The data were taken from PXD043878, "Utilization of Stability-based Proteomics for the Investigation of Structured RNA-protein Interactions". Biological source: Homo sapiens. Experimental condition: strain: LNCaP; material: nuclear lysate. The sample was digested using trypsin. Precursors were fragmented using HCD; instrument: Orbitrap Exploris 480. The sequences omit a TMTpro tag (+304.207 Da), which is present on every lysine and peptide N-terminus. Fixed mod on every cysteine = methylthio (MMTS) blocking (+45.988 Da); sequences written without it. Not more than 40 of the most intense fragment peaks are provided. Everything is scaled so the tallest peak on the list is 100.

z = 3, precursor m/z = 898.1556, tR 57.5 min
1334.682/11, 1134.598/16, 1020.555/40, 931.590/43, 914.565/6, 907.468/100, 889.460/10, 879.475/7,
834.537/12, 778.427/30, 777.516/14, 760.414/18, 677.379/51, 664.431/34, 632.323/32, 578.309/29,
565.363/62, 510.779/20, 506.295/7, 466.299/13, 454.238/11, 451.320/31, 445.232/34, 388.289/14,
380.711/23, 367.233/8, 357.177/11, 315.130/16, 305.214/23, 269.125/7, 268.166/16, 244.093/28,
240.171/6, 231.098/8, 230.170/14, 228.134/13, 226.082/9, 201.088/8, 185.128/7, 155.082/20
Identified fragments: 155.082 = PG internal, 185.128 = AL internal, 201.088 = EA internal, 226.082 = NE-H2O internal, 228.134 = IN internal, 231.098 = TE internal, 244.093 = NE internal, 268.166 = PGL internal, 269.125 = NPG internal, 305.214 = cleaved tag, 315.130 = NEA internal, 357.177 = EIN internal, 367.233 = PGLV internal, 451.320 = y1, 466.299 = y6(2+), 565.363 = y2, 578.309 = b3, 664.431 = y3, 677.379 = b4, 760.414 = b5-H2O, 777.516 = y4, 778.427 = b5, 834.537 = y5, 879.475 = a6, 889.460 = b6-H2O, 907.468 = b6, 914.565 = y6-NH3, 931.590 = y6, 1020.555 = b7, 1134.598 = b8, 1334.682 = b10
Peptide call: SGEVTEINEALAENPGLVNK 99%
Chemical formula: C104[13C]14H196N26[15N]4O40
Intensity explained: 81%
Backbone bonds with an ion: 13 of 19
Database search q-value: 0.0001
Precursor neutral mass: 2691.445 Da
Peptide ends: one end was not made by the enzyme